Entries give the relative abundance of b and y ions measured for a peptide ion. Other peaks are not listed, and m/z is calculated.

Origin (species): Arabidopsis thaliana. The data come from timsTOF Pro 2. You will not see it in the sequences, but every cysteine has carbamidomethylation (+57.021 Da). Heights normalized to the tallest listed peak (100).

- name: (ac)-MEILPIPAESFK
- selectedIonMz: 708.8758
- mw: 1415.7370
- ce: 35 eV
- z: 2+
                  m/z    Relative intensity                   Ion
=================================================================
              303.101                    19                    b2
              416.185                   100                    b3
              581.293                    91                    y5
              678.346                    55                    y6
              888.483                    84                    y8
             1001.567                    52                    y9
$$$$

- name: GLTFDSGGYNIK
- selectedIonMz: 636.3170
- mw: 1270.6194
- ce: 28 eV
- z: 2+
                  m/z    Relative intensity                   Ion
=================================================================
              534.256                    57                    b5
              651.346                    75                    y6
              735.331                    83                    b8
              738.378                    74                    y7
              853.405                    62                    y8
             1000.473                   100                    y9
             1101.521                    75                   y10
$$$$

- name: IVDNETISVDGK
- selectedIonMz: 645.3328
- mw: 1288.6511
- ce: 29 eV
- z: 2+
                  m/z    Relative intensity                   Ion
=================================================================
              319.161                    73                    y3
              328.187                    69                    b3
              418.230                    54                    y4
              505.262                    51                    y5
              571.272                    60                    b5
              618.346                   100                    y6
              719.393                    41                    y7
              848.436                    37                    y8
              962.479                    51                    y9
              971.504                    83                    b9
             1077.506                    56                   y10
             1143.553                    45                   b11
             1176.574                    31                   y11
$$$$

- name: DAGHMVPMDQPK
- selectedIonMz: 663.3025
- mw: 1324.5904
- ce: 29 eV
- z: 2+
                  m/z    Relative intensity                   Ion
=================================================================
              244.166                    53                    y2
              372.224                    82                    y3
              381.152                    53                    b4
              512.192                    69                    b5
              611.261                    32                    b6
              715.344                    94                    y6
              814.413                   100                    y7
              945.453                    55                    y8
$$$$